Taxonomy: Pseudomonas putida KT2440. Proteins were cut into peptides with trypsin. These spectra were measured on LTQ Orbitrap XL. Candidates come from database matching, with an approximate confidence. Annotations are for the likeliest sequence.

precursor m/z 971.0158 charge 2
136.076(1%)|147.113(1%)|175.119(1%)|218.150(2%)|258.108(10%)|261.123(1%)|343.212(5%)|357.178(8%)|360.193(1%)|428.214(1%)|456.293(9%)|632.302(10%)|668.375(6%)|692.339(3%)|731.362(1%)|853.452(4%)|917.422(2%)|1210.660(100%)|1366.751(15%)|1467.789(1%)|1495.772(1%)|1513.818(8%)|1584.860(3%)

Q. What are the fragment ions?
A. 1210.660 -> y11, 1366.751 -> y13, 632.302 -> b7, 258.108 -> b3, 456.293 -> y4, 357.178 -> b4, 1513.818 -> y14, 668.375 -> y6, 343.212 -> y3, 853.452 -> y8, 1584.860 -> y15, 175.119 -> y1, 731.362 -> b8, 428.214 -> b5

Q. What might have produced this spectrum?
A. {"ADAVAFGVPFIANPDLPAR": "firm"}

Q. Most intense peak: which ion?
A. Assignment for m/z 1210.660: y11, i.e. the last 11 residues (PFIANPDLPAR), charge 1+.